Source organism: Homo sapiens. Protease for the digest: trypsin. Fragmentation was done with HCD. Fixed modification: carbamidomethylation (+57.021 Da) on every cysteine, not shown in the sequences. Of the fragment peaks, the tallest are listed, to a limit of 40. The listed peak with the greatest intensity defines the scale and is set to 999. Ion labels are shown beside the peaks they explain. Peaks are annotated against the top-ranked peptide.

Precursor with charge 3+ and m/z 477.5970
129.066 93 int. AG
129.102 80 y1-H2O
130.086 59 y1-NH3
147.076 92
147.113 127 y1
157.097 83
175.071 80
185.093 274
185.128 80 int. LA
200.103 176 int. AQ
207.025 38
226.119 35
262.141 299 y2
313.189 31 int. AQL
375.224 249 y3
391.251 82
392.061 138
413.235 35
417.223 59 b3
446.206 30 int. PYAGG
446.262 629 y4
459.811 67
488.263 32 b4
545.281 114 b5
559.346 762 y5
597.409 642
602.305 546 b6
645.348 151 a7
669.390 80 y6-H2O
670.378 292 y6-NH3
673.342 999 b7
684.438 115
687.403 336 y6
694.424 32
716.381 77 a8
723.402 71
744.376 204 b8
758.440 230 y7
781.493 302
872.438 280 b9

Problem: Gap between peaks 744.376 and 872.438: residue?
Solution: With a residue mass of 128.059, glutamine (Q) matches the gap of 128.062.

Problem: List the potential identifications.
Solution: RPYAGGAAQLALDK
ID confidence: 0.99

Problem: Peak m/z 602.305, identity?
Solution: Peak at m/z 602.305, assigned b6: the first 6 residues (RPYAGG), charge 1+.

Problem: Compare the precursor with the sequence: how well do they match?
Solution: The m/z should be 477.5965 in theory, so the error is +1.0 ppm.

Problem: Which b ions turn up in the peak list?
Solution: b3, b4, b5, b6, b7, b8 and b9.

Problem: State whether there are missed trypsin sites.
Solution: Zero missed sites.